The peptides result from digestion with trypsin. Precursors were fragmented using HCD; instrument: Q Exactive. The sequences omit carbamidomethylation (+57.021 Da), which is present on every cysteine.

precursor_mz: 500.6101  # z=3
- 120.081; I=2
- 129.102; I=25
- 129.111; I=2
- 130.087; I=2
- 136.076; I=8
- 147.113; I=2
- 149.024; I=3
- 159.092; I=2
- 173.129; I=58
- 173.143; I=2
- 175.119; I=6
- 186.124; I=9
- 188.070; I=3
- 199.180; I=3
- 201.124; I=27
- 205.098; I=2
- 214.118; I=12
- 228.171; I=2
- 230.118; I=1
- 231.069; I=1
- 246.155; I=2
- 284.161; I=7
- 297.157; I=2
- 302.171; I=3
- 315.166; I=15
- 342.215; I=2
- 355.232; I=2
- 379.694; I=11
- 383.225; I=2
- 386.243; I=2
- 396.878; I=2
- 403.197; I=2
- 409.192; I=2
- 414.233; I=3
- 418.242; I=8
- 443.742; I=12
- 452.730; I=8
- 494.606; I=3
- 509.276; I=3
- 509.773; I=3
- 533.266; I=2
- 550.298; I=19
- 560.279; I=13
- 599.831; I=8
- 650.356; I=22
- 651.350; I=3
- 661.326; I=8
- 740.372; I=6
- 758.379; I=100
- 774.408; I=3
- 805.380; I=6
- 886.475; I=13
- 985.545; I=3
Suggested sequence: SITVNVKPGADATAR
Assignment confidence: 0.50
Lower-ranked matches: SLTVNVKPGADATAR (prob. 0.50)
Mass alone cannot separate the I and L versions.
Ions assigned for the first candidate: y1 = 175.12 | y2 = 246.16 | y4 = 418.24 | y5 = 533.27 | y7 = 661.33 | y8 = 758.38 | y8²⁺ = 379.69 | y9 = 886.48 | y9²⁺ = 443.74 | y10 = 985.55 | y11²⁺ = 550.30 | y12²⁺ = 599.83 | y13²⁺ = 650.36 | b2 = 201.12 | b3 = 302.17 | y8-H2O = 740.37 | b3-H2O = 284.16 | a2 = 173.13 | precursor-H2O³⁺ = 494.61 | int. VN-CO = 186.12 | int. VN = 214.12 | int. VK = 228.17 | int. TVN-H2O = 297.16 | int. TVN = 315.17 | int. NVK = 342.22 | int. TVNV = 414.23